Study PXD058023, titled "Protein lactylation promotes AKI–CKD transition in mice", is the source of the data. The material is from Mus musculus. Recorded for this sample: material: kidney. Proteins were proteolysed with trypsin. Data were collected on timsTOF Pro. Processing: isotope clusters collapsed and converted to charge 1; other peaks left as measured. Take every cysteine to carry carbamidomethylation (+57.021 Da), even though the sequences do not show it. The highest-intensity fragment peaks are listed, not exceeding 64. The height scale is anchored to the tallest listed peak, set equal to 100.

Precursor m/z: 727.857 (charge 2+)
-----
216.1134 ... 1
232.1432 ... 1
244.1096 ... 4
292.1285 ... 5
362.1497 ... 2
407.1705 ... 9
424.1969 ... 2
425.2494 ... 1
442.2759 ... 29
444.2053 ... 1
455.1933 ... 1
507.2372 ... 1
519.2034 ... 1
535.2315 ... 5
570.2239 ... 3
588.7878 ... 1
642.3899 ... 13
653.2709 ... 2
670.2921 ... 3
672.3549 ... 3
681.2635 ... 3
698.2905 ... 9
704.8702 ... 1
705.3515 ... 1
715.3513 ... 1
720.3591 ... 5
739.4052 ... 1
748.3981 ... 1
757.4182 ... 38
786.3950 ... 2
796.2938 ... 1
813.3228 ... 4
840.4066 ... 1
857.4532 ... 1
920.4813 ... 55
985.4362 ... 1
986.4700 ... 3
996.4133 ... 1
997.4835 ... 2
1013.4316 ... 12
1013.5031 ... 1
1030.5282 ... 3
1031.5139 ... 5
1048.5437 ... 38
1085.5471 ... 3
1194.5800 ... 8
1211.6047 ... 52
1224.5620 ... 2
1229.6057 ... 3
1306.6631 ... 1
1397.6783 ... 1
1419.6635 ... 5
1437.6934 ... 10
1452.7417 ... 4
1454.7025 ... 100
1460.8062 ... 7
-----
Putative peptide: GWYQYDK(lac)PLGR (confidence 90%)
Calculated mass: 1453.6990 Da
Share of listed intensity explained: 85%
Bonds covered: 8 of 10
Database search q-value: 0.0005
Source protein: Peroxisomal bifunctional enzyme (Ehhadh, Q9DBM2)
Protein's organism: Mus musculus
Observed mass: 1453.699 Da
Residues whose order the peaks leave open: P8-L9, G10-R11
Labelled peaks:
a2: 216.11
y2: 232.14
b2: 244.11
internal YQ: 292.13
b3: 407.17
y4-NH3: 425.25
y4: 442.28
internal YQY: 455.19
a4: 507.24
b4: 535.23
y5: 642.39
a5: 670.29
b5-NH3: 681.26
b5: 698.29
y6-H2O: 739.41
y6: 757.42
b6-NH3: 796.29
b6: 813.32
y7: 920.48
a7: 985.44
b7-NH3: 996.41
b7: 1013.43
y8-H2O: 1030.53
y8-NH3: 1031.51
y8: 1048.54
y9-NH3: 1194.58
y9: 1211.60
y10: 1397.68
precursor: 1454.70